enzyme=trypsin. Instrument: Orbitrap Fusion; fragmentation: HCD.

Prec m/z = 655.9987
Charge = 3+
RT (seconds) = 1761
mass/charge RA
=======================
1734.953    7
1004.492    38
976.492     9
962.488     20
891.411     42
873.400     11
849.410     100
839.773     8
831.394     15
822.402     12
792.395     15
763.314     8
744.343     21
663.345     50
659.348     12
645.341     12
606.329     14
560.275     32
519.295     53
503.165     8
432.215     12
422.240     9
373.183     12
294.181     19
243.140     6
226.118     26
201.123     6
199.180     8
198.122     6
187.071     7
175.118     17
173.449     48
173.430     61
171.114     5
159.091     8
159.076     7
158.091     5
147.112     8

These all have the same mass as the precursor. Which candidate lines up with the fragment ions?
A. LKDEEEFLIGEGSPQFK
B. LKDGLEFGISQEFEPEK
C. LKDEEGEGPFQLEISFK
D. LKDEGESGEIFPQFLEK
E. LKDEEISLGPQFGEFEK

The peptide is LKDEEEFLIGEGSPQFK (A). Count the b and y ions that match: 12 for A, 2 for B, 2 for C, 1 for D and 1 for E.

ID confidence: 99%
Assigned peaks:
147.11 y1+
294.18 y2+
422.24 y3+
519.30 y4+
606.33 y5+
663.35 y6+
792.40 y7+
849.41 y8+
962.49 y9+
744.34 b6+
891.41 b7+
1004.49 b8+
645.34 y6-H2O+
831.39 y8-H2O+
873.40 b7-H2O+
159.08 int. GE-CO
171.11 int. IG
187.07 int. GE
198.12 int. PQ-CO
226.12 int. PQ
503.17 int. DEEE